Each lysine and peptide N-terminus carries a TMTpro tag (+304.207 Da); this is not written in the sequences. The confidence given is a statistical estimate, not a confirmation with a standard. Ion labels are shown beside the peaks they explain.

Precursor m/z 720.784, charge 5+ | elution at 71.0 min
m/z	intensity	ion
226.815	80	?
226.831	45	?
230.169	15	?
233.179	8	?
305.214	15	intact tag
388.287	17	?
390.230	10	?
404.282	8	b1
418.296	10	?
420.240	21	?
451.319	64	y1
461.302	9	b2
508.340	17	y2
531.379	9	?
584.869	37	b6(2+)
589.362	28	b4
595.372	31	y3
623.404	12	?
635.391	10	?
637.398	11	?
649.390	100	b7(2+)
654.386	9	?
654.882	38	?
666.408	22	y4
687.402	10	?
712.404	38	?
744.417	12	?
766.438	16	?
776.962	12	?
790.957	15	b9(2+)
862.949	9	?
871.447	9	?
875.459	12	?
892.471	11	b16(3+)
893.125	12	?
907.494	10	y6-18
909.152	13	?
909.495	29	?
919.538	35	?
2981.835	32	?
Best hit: VGGAFKEPWMDDEGDKQMASGK
Probability correct: 99%
Other candidates: n/a
Chemical formula: C134[13C]28H255N31[15N]8O47S2; Theoretical neutral mass: 3598.8906 Da; Matched intensity: 41%; Bond coverage: 11 of 21; Taxon: Bdellovibrio bacteriovorus; Neutral mass: 3598.884 Da; Stretches of unproven order: G3-A4, F5-K6, P8-W9, M10-K16, Q17-M18

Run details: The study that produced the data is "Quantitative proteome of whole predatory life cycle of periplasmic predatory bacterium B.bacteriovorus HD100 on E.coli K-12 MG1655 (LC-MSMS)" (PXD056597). The biological source of the sample is Bdellovibrio bacteriovorus HD100. Protein digestion was performed with trypsin. Spectrometer: Orbitrap Fusion Lumos.